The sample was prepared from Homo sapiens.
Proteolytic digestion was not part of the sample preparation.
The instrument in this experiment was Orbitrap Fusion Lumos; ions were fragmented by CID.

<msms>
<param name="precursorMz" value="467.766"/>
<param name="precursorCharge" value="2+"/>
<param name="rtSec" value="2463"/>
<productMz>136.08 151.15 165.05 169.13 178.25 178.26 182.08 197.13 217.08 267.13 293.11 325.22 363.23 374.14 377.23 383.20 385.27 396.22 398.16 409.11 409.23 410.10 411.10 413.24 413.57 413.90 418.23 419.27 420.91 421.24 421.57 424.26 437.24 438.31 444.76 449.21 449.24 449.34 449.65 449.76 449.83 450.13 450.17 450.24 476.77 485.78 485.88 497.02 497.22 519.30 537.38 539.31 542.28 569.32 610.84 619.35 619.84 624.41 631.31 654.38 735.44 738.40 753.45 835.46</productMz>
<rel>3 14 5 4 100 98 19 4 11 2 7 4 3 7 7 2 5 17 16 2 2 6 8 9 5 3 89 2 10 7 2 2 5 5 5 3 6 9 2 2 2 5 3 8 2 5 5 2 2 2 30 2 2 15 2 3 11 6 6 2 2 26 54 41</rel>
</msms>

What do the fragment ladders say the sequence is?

The neutral mass is 933.517 Da for the 2+ precursor at m/z 467.766.

Reading the y ions from the C-terminus, with water plus a proton (19.018) as the start:
y1 182.08: +163.06 = Y
y3 398.16: +216.08 = a gap consistent with C + L/I, or D + T, or E + S
y4 497.22: +99.06 = V
y6 738.40: +241.18 = a gap consistent with K + L/I
y7 835.46: +97.06 = P
Beyond the last y ion, up to the whole peptide (MH+): 99.06 = V

Take a proton (1.007) as the start and read the b series from the N-terminus:
b2 197.13: +196.12 = a gap consistent with P + V
b3 325.22: +128.09 = K
b4 438.31: +113.09 = L/I
b5 537.38: +99.07 = V
b6 624.41: +87.03 = S
b7 753.45: +129.04 = E
How far from the last b ion to MH+ minus water? 163.06 = Y

The matching peptide is VPKLVSEY; 933.517 Da is its calculated mass. The mass differences alone cannot distinguish L from I.

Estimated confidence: 99%
Fragment annotation: 136.08: Imm-Y, 169.13: a2, 182.08: y1, 197.13: b2, 217.08: SE internal, 293.11: y2-H2O, 325.22: b3, 377.23: b7++, 398.16: y3, 409.23: y7-H2O++, 418.23: y7++, 438.31: b4, 497.22: y4, 537.38: b5, 624.41: b6, 654.38: PKLVSE internal, 735.44: b7-H2O, 738.40: y6, 753.45: b7, 835.46: y7